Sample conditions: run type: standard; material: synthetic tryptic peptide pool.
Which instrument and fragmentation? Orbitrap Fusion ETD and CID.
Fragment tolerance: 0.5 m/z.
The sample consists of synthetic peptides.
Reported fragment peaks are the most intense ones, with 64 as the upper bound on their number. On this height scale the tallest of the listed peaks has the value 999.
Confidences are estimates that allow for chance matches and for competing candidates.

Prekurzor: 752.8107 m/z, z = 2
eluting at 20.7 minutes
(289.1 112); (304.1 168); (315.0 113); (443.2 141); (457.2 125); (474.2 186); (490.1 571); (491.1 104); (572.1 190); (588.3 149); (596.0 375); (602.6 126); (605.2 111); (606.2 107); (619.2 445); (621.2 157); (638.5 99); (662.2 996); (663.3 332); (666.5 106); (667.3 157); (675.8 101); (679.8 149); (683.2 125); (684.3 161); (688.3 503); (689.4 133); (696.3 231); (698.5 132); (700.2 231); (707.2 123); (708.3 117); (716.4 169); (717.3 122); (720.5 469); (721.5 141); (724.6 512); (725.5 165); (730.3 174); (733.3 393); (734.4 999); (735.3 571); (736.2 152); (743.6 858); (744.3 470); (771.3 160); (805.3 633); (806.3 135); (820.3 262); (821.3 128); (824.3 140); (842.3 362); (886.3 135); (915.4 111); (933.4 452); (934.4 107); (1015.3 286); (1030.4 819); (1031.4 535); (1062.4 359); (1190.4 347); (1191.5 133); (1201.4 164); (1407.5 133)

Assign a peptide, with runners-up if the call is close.
PGC[+57.0215]QEQWEGEER, 99%

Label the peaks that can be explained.
- y2, 304.1
- b3, 315.0
- b4, 443.2
- y4, 490.1
- y4 isotope, 491.1
- b5, 572.1
- y9 2+, 596.0
- y5, 619.2
- y10 2+, 675.8
- b6-NH3, 683.2
- b6, 700.2
- precursor-H2O 2+, 743.6
- y6, 805.3
- y6 isotope, 806.3
- b7, 886.3
- y7, 933.4
- y7 isotope, 934.4
- b8, 1015.3
- y8, 1062.4
- y9, 1190.4
- y9 isotope, 1191.5
- b10, 1201.4
- y11, 1407.5

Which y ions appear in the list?
y2, y4, y5, y6, y7, y8, y9, y10 and y11.